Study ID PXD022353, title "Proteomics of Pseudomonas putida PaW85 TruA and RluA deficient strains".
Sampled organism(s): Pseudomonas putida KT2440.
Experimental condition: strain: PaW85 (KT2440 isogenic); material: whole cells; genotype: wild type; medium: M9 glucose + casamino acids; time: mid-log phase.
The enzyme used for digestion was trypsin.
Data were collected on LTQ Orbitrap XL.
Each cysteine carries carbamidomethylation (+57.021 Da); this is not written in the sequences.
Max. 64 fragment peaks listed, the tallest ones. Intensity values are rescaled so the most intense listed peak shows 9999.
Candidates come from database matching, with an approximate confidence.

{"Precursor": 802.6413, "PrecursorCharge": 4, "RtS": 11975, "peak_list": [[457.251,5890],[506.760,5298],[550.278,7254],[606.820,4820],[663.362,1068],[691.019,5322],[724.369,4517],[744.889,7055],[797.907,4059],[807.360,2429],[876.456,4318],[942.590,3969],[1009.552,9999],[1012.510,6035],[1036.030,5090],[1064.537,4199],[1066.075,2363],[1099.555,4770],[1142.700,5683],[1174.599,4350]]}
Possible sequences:
* FGVSEGMVMAAGPGGEEIYLLSPDSGAKPGQR [fairly high]
Monoisotopic mass: 3206.5376 Da; Mass error: -0.5 ppm; Explained intensity: 60%; Backbone bonds with an ion: 9 of 31; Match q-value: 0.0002; Observed mass: 3206.536 Da
Explained peaks:
y(4)+	457.251
y(10)++	506.760
y(11)++	550.278
y(12)++	606.820
y(13)++	663.362
y(20)+++	691.019
y(14)++	744.889
b(8)+	807.360
y(10)+	1012.510
y(20)++	1036.030
y(21)++	1064.537
y(11)+	1099.555